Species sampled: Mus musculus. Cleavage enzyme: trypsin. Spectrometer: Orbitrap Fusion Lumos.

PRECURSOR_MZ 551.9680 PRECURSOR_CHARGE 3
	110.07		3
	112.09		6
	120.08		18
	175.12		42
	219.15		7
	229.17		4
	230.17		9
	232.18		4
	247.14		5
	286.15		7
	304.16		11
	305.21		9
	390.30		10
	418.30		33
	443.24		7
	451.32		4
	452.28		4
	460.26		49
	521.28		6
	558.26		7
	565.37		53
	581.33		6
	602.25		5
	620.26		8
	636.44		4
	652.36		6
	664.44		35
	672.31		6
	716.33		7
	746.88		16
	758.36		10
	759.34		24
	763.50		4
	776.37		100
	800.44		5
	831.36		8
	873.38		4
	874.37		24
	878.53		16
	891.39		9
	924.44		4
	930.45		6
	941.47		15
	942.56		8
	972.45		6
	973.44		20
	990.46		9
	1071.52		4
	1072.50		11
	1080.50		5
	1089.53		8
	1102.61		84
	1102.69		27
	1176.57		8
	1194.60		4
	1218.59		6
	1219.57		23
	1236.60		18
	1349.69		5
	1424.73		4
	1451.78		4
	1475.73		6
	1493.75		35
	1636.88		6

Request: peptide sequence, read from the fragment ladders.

Precursor m/z 551.9680, charge 3+, neutral mass 1652.882 Da.

y ladder (C-terminus first), start = water + proton (19.018):
y1 175.12: +156.10 = R
y2 304.16: +129.04 = E
y3 460.26: +156.10 = R
y(n) 776.37: +316.11 = an unread stretch
y(n) 891.39: +115.02 = D
y(n) 990.46: +99.07 = V
y(n) 1089.53: +99.07 = V
y(n) 1236.60: +147.07 = F
Last y ion to whole peptide (MH+): 417.29 = L/I with the terminal +304.21

Starting from a proton (1.007), the b series reads from the N-terminus:
b1 418.30: +417.29 = L/I with the terminal +304.21
b2 565.37: +147.07 = F
b3 664.44: +99.07 = V
b4 763.50: +99.06 = V
b5 878.53: +115.03 = D

Putting the steps together: [TMTpro]-LFVVD[316.11]RER. This is not a full sequence. Any L could be I.

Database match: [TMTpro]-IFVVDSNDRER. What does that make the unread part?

SND weighs 316.102, for the gap of 316.11.
The peptide's calculated mass is 1652.881 Da.

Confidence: firm
Peak annotations:
- 112.09: Imm-R-NH3
- 120.08: Imm-F
- 175.12: y1
- 219.15: int FV-CO
- 247.14: int FV
- 286.15: y2-H2O
- 304.16: y2
- 305.21: tag ion
- 390.30: a1
- 418.30: b1
- 443.24: y3-NH3
- 460.26: y3
- 558.26: y4-NH3
- 565.37: b2
- 636.44: a3
- 664.44: b3
- 672.31: y5-NH3
- 758.36: y6-H2O
- 759.34: y6-NH3
- 763.50: b4
- 776.37: y6
- 873.38: y7-H2O
- 874.37: y7-NH3
- 878.53: b5
- 891.39: y7
- 972.45: y8-H2O
- 973.44: y8-NH3
- 990.46: y8
- 1071.52: y9-H2O
- 1072.50: y9-NH3
- 1089.53: y9
- 1218.59: y10-H2O
- 1219.57: y10-NH3
- 1236.60: y10